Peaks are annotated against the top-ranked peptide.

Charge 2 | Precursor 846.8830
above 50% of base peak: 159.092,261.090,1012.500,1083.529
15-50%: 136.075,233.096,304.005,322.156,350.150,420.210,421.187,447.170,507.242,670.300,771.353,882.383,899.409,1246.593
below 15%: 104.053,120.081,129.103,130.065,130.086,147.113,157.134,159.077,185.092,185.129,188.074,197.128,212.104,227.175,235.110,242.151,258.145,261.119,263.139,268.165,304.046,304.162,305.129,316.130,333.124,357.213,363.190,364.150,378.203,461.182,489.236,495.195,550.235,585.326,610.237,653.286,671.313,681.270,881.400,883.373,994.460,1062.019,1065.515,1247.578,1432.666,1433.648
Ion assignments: Imm-M = 104.05, y1-18 = 129.10, y1-17 = 130.09, Imm-Y = 136.08, y1 = 147.11, int AI-28 = 157.13, Imm-W = 159.09, int AI = 185.13, a2 = 233.10, int YA = 235.11, int IQ = 242.15, y2-18 = 258.15, b2 = 261.09, int EW = 316.13, int WY-28 = 322.16, int WY = 350.15, y3 = 363.19, y4 = 420.21, int WYA = 421.19, b3 = 447.17, y5-18 = 489.24, y5 = 507.24, b4 = 610.24, y6-17 = 653.29, y6 = 670.30, b5 = 681.27, y7 = 771.35, y8-18 = 881.40, y8-17 = 882.38, y8 = 899.41, y9 = 1012.50, y10-18 = 1065.52, y10 = 1083.53, y11 = 1246.59, y12 = 1432.67
Peptide matches:
1. MEWYAIQTYSGSEK | 0.99
Precursor error: +0.8 ppm
Explained intensity: 79%
Source protein: Transcription termination/antitermination protein NusG (nusG, A0AAI8QHF4)
Protein's organism: Helicobacter cinaedi

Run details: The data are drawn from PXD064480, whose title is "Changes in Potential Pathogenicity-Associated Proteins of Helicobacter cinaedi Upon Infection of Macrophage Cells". The sample derives from Helicobacter cinaedi CCUG 18818 = ATCC BAA-847. Peptides were generated by digestion with trypsin. Acquired on Q Exactive HF.